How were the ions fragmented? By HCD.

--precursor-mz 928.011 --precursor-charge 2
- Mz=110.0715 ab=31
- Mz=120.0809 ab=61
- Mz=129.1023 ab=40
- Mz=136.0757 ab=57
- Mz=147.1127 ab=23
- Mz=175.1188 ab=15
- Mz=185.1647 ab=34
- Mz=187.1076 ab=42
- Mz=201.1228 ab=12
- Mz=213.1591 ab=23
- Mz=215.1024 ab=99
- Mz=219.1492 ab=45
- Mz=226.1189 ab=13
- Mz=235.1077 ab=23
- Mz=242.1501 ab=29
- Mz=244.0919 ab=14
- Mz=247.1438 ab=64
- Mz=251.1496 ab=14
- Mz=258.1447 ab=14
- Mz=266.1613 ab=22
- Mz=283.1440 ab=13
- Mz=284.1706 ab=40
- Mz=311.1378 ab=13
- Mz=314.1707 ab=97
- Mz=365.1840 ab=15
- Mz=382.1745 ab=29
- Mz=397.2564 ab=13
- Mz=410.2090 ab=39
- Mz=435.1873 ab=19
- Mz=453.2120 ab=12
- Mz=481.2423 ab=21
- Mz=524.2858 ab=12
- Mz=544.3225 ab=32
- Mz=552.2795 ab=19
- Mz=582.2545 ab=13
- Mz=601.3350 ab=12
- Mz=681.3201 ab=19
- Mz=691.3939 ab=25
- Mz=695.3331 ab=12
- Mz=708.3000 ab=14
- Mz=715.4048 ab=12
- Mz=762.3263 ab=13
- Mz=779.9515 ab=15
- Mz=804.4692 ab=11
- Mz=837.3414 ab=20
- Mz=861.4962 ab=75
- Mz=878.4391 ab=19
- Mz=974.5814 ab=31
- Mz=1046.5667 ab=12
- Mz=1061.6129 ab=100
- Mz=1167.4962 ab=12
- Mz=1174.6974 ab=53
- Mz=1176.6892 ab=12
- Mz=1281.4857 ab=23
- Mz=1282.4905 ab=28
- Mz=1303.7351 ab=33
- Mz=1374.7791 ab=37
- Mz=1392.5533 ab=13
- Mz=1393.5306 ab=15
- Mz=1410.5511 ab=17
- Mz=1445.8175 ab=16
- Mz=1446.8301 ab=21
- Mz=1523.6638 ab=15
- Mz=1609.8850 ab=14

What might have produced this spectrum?
1. VFYAAEISIGLFFLHK (99%)

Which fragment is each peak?
| m/z | ion |
|---|---|
| 147.1127 | y1 +K |
| 284.1706 | y2 +H |
| 397.2564 | y3 +L |
| 544.3225 | y4 +F |
| 691.3939 | y5 +F |
| 804.4692 | y6 +L |
| 861.4962 | y7 +G |
| 974.5814 | y8 +I |
| 1061.6129 | y9 +S |
| 1174.6974 | y10 +I |
| 1303.7351 | y11 +E |
| 1374.7791 | y12 +A |
| 1445.8175 | y13 +A |
| 247.1438 | b2 +VF |
| 410.2090 | b3 +Y |
| 481.2423 | b4 +A |
| 552.2795 | b5 +A |
| 681.3201 | b6 +E |
| 129.1023 | y1-18 |
| 266.1613 | y2-18 |
| 219.1492 | a2 |
| 524.2858 | a5 |
| 201.1228 | IS internal |
| 235.1077 | YA internal |
| 251.1496 | LH internal |
| 258.1447 | SIG internal |
| 283.1440 | FY-28 internal |
| 311.1378 | FY internal |
| 314.1707 | AEI internal |
| 382.1745 | FYA internal |
| 435.1873 | YAAE internal |
| 453.2120 | FYAA internal |
| 110.0715 | H immonium |
| 120.0809 | F immonium |
| 136.0757 | Y immonium |
| 1446.8301 | y13+i |

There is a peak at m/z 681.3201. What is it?
m/z: 681.3201 | Ion: b6 | Description: the first 6 residues (VFYAAE), charge 1+

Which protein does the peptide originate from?
Protein kinase C alpha type (PRKCA, P17252), residues 441 to 456.

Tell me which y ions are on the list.
y1, y2, y3, y4, y5, y6, y7, y8, y9, y10, y11, y12 and y13.

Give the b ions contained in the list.
b2, b3, b4, b5 and b6.